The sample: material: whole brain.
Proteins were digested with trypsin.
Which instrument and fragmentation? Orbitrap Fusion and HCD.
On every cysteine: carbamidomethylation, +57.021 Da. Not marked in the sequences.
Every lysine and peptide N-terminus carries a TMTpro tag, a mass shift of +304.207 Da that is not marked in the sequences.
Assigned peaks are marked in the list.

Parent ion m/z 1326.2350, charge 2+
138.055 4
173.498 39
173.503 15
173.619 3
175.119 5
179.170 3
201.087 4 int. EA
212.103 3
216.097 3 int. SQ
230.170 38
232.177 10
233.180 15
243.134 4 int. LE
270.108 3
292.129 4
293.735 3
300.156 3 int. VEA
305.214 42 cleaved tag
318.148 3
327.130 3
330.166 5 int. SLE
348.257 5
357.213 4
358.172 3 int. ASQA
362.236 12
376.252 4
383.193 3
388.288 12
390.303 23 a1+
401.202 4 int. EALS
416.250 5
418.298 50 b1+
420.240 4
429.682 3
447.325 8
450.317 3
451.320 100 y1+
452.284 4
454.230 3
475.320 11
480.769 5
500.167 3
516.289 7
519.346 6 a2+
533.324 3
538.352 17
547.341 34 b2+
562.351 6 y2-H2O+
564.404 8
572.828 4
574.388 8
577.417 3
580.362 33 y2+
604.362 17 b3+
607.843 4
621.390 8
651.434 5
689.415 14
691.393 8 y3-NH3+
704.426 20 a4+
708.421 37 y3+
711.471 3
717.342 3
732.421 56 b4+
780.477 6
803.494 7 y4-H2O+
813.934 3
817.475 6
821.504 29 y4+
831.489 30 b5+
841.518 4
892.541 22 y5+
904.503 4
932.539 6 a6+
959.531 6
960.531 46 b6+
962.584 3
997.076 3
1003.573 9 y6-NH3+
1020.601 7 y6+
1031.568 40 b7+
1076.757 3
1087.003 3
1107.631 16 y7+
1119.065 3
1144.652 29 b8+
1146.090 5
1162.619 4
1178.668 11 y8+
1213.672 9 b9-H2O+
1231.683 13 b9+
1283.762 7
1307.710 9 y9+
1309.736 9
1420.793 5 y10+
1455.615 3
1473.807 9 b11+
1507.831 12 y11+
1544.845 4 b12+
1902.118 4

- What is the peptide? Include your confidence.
  #1 LEGQVEALSLEASQALQEK [very strong, 99%]
Apparently also in the isolation window: GIVDQSQQAYQEAFEISK (2+), giving 475.320 b2+, 538.352 y2+, 574.388 b3+, 651.434 y3+, 689.415 b4+, 780.477 y4+, 817.475 b5+, 904.503 b6+